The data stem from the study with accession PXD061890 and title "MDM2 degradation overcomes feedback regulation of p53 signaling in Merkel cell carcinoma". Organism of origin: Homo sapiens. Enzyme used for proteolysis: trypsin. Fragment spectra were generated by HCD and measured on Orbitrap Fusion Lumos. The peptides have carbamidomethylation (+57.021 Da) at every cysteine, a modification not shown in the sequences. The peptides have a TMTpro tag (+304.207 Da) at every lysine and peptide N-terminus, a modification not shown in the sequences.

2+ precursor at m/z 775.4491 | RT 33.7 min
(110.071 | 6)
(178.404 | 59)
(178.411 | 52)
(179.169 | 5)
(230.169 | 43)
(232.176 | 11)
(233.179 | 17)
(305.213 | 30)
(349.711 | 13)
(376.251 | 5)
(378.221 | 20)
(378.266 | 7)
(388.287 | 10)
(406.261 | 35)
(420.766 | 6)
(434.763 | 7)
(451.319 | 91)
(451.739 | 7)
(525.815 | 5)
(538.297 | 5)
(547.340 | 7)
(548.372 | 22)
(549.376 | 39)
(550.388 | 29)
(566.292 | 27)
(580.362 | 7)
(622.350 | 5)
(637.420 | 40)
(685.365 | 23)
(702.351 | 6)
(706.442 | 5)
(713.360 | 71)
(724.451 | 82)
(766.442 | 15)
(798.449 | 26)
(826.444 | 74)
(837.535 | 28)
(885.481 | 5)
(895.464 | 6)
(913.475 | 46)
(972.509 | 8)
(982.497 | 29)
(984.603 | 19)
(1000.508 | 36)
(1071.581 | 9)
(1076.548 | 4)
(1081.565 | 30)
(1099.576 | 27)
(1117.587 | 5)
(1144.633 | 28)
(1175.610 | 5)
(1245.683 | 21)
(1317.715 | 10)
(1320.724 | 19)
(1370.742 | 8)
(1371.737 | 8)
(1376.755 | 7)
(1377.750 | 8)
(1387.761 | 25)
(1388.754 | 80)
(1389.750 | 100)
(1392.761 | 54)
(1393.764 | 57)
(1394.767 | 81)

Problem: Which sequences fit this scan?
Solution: TCFISSVK [very high, 99%]

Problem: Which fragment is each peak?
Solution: tag ion 305.21, a1 378.27, b1 406.26, y1 451.32, a2 538.30, y2 550.39, b2 566.29, y3 637.42, a3 685.37, y4-H2O 706.44, b3 713.36, y4 724.45, precursor-H2O²⁺ 766.44, a4 798.45, b4 826.44, y5 837.54, a5 885.48, b5-H2O 895.46, b5 913.48, a6 972.51, b6-H2O 982.50, y6 984.60, b6 1000.51, a7 1071.58, b7-H2O 1081.57, b7 1099.58, y7 1144.63

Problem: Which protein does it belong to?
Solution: PMS1 protein homolog 1 (PMS1, P54277), residues 456 to 463.

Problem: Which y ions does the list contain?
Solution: y1, y2, y3, y4, y5, y6 and y7.